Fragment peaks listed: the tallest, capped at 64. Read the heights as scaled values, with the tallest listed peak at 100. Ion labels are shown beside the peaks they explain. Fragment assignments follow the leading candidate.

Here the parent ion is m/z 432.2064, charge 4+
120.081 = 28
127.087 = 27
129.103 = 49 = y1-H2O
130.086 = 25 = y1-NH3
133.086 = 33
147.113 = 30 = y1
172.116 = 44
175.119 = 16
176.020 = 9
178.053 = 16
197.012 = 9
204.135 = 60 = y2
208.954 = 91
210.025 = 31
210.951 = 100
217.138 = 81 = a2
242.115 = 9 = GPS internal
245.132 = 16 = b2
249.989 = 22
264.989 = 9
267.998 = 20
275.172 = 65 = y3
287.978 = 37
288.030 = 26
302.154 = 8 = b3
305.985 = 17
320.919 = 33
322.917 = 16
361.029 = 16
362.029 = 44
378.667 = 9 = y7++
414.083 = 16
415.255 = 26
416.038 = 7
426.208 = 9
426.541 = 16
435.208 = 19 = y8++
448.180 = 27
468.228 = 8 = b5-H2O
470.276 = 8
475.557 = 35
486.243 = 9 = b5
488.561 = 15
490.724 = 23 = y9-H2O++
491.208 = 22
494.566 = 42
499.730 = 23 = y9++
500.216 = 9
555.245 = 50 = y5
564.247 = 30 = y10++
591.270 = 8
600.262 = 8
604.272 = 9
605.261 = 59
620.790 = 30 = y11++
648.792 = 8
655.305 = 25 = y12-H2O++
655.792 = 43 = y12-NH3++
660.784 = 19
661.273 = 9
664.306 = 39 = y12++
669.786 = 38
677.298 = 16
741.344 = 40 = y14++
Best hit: MIGPSLEEISNELAGK with a calcium ion in place of two protons (+37.947 Da); the site is not settled - fairly confident, 90%

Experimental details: Digest: trypsin. The measurements were made on Q Exactive.